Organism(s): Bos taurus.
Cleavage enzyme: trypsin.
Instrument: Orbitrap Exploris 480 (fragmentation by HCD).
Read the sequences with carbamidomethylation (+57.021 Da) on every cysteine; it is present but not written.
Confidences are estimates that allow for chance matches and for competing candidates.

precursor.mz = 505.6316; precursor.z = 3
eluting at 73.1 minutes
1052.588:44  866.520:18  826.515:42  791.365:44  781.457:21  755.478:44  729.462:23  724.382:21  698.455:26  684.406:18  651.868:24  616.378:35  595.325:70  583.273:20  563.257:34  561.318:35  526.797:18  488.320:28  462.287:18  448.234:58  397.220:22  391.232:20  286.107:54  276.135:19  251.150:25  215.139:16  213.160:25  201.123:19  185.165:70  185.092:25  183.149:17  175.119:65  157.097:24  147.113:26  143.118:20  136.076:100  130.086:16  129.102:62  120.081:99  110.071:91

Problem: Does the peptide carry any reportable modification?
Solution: No.

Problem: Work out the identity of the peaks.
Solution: 175.119: y1 +R, 488.320: y4 +SLL, 616.378: y5 +Q, 729.462: y6 +L, 866.520: y7 +H, 1052.588: y9 +GE, 526.797: y9++, 595.325: y10++ +H, 397.220: y10+++, 651.868: y11++ +L, 213.160: b2 +IV, 185.165: a2, 110.071: immonium H

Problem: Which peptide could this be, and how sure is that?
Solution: IVLHGEHLQSLLR, 99%